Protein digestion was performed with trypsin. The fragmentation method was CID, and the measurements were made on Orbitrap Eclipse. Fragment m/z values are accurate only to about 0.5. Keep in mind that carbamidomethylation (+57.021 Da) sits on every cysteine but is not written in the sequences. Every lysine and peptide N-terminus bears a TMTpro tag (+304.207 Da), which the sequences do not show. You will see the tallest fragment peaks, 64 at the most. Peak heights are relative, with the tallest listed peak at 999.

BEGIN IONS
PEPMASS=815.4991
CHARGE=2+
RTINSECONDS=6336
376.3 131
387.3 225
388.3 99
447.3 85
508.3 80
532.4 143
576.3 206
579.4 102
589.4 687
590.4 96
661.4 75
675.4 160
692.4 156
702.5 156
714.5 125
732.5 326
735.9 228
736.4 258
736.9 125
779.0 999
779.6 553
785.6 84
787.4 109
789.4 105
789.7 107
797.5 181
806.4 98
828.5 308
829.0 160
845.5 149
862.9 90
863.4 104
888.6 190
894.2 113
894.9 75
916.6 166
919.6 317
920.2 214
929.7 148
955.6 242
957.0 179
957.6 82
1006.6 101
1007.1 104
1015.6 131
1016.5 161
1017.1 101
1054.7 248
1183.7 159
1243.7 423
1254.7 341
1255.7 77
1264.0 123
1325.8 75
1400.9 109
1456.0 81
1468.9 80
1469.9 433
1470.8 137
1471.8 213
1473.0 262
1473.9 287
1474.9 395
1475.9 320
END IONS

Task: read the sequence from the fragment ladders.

In neutral form, the 2+ precursor at m/z 815.4991 has a mass of 1628.984 Da.

From the C-terminus, the y series, with water plus one proton (19.018) as its origin:
y ion 387.3: +368.3 = a gap of unknown composition
y ion 785.6: +398.3 = a gap of unknown composition
y ion 955.6: +170.0 = tentatively A + V, or G + L/I, order unknown
y ion 1054.7: +99.1 = V
y ion 1183.7: +129.0 = E
y ion 1254.7: +71.0 = A
Going from the last y ion to the whole peptide (MH+): 375.3 = A with the terminal +304.21

b series | from N-terminus | start H+ (1.007):
b1 376.3: +375.3 = A with the terminal +304.21
b2 447.3: +71.0 = A
b3 576.3: +129.0 = E
b4 675.4: +99.1 = V
b5 732.5: +57.1 = G
b6 845.5: +113.0 = L/I
b7 916.6: +71.1 = A
b8 1015.6: +99.0 = V
b10 1243.7: +228.1 = tentatively D + L/I, or E + V, or M + P, or N + N, order unknown
b12 1456.0: +212.3 = tentatively D + P, or L/I + V, order unknown
What is left from the last b ion to MH+ less water: 156.0 = R

The steps fix AAEVGLAV<gap 228.1><gap 212.3>R, where a mass stands for residues that they leave open. Leu and Ile weigh the same, so both are written L.

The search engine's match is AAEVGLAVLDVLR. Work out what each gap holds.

LD weighs 228.111, for the gap of 228.1.
VL weighs 212.152, for the gap of 212.3.
Its calculated mass is 1628.979 Da, and the precursor gives 1628.984.

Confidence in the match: 99%
Peaks accounted for: 376.3 -> b1; 387.3 -> y3; 447.3 -> b2; 576.3 -> b3; 675.4 -> b4; 714.5 -> y6 or b5-18; 732.5 -> b5; 785.6 -> y7; 806.4 -> prec-18^2; 845.5 -> b6; 888.6 -> a7; 916.6 -> b7; 955.6 -> y9; 1015.6 -> b8; 1054.7 -> y10; 1183.7 -> y11; 1243.7 -> b10; 1254.7 -> y12; 1255.7 -> y12 iso1; 1325.8 -> b11-17; 1456.0 -> b12